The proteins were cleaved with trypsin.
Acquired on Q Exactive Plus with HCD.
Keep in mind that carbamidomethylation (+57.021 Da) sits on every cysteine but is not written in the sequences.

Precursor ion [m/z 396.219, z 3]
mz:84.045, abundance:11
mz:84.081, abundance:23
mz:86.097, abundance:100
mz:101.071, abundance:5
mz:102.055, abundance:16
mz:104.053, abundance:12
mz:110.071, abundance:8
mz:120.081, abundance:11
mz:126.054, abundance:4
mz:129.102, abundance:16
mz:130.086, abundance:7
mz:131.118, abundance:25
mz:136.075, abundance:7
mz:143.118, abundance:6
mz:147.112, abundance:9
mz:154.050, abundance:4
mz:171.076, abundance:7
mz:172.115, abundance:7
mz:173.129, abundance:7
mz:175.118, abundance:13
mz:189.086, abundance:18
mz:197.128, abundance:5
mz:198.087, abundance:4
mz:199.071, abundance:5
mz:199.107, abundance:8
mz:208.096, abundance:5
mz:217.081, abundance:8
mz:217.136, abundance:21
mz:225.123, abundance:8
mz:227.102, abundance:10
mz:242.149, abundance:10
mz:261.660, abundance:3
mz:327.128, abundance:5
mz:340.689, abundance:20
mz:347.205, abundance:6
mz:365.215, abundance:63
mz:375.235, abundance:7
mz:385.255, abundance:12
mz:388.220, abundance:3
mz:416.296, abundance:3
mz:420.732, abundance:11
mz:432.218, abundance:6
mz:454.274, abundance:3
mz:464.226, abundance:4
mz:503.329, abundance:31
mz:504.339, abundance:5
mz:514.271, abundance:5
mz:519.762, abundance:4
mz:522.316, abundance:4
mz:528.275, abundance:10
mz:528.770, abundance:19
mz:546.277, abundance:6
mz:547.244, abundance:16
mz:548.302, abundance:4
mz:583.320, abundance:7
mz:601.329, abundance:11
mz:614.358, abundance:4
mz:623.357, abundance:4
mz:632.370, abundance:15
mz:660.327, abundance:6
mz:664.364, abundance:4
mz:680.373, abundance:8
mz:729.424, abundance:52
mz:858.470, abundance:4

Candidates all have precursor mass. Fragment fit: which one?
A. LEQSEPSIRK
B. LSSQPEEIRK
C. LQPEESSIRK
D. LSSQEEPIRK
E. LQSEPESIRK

E
b and y ion matches: 5 for A, 2 for B, 4 for C, 2 for D and 8 for E.

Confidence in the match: 99%
Peaks accounted for: 147.112 (y1), 416.296 (y3), 503.329 (y4), 632.370 (y5), 729.424 (y6), 365.215 (y6^2), 858.470 (y7), 242.149 (b2), 129.102 (y1-18), 130.086 (y1-17), 614.358 (y5-18), 420.732 (y7-18^2), 528.275 (y9-18^2), 528.770 (y9-17^2), 225.123 (b2-17), 189.086 (SE-28 internal), 199.071 (SE-18 internal), 199.107 (EP-28 internal), 217.081 (SE internal), 227.102 (EP internal), 583.320 (PESIR internal), 84.045 (imm E-18), 84.081 (imm K-17), 86.097 (imm L/I), 101.071 (imm Q), 102.055 (imm E)